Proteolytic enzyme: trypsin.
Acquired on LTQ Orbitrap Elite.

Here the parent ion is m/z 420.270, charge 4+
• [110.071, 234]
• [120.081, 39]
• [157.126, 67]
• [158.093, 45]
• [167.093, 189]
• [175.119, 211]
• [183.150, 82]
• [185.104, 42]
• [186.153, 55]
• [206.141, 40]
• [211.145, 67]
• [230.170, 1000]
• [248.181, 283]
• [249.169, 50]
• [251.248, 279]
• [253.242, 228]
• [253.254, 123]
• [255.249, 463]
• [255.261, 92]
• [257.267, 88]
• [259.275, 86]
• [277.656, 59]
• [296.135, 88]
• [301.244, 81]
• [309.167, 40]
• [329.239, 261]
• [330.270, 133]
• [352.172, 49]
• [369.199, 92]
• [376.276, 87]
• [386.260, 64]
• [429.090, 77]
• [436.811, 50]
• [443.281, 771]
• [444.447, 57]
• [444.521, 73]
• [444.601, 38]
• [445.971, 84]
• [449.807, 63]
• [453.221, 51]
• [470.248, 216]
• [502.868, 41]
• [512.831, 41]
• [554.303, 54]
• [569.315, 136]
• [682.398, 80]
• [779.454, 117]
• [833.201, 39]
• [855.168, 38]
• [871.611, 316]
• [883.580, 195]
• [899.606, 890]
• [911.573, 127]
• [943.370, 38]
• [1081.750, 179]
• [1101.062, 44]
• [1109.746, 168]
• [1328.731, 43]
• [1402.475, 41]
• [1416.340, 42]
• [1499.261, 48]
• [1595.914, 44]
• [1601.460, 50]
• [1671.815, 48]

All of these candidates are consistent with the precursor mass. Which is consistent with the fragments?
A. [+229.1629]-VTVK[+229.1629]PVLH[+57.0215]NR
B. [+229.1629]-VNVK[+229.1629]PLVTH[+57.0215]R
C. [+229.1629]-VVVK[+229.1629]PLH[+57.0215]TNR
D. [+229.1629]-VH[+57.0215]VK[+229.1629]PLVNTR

B. b and y ion matches: 2 for A, 11 for B, 2 for C and 2 for D.

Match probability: 0.90
Labelled peaks: 110.071 [immonium H]; 158.093 [y1-NH3]; 175.119 [y1]; 185.104 [y2²⁺]; 230.170 [intact tag]; 301.244 [a1]; 329.239 [b1]; 352.172 [y2-NH3]; 369.199 [y2]; 443.281 [b2]; 453.221 [y3-NH3]; 470.248 [y3]; 569.315 [y4]; 682.398 [y5]; 779.454 [y6]; 871.611 [a4]; 899.606 [b4]; 1081.750 [a6]; 1109.746 [b6]